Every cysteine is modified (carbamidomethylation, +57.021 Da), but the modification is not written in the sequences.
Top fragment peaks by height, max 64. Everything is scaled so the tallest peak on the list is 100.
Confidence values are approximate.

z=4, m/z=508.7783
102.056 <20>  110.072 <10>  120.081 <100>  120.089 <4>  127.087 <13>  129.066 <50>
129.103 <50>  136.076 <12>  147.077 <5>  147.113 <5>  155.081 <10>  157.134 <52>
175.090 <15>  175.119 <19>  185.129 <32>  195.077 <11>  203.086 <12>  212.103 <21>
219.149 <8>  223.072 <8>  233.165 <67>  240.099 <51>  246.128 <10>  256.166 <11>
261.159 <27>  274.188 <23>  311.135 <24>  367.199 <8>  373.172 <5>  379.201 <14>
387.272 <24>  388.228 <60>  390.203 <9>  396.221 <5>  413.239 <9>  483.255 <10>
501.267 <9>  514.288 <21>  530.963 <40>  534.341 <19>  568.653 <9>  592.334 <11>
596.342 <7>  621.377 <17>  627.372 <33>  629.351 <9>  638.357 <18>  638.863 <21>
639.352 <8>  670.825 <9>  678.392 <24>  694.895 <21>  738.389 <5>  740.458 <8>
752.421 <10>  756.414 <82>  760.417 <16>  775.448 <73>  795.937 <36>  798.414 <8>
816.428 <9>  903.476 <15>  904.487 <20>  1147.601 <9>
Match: EQAIAMLKDKEPGSFIVR - 0.99
Mods: none
Formula: C90H150N24O27S
Calculated mass: 2031.0823 Da
Share of listed intensity explained: 66%
Bonds covered: 15 of 17
Source protein: Tensin-3 (TNS3, Q68CZ2)
Residues: 1180-1197
Organism: Homo sapiens
Neutral mass: 2031.084 Da
Order taken from the database: E1-Q2, D9-K10
Annotation: 102.056 (a1) | 120.081 (immonium F) | 127.087 (internal-PG-CO) | 155.081 (internal-PG) | 157.134 (internal-AI-CO) | 175.090 (internal-AM-CO) | 175.119 (y1) | 185.129 (internal-AI) | 203.086 (internal-AM) | 233.165 (internal-FI-CO) | 240.099 (b2-H2O) | 256.166 (internal-AIA) | 261.159 (internal-FI) | 274.188 (y2) | 311.135 (b3-H2O) | 373.172 (internal-DKE) | 387.272 (y3) | 388.228 (y7++) | 501.267 (internal-KDKE) | 530.963 (y14+++) | 534.341 (y4) | 568.653 (y15+++) | 592.334 (y16+++) | 621.377 (y5) | 629.351 (y11-H2O++) | 638.357 (y11++) | 638.863 (y11++ M+1) | 678.392 (y6) | 694.895 (y12++) | 760.417 (y13++) | 775.448 (y7) | 795.937 (y14++) | 904.487 (y8) | 1147.601 (y10)

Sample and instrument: Organism: Homo sapiens. Sample details: extract: whole proteome; method: triplex SILAC (light/medium/heavy), basic reversed-phase fractionation, Q Exactive; silac mix: light DMSO, medium lenalidomide 1 uM, heavy lenalidomide 10 uM; fraction: 10. Proteins were proteolysed with trypsin. Fragmentation was carried out by HCD.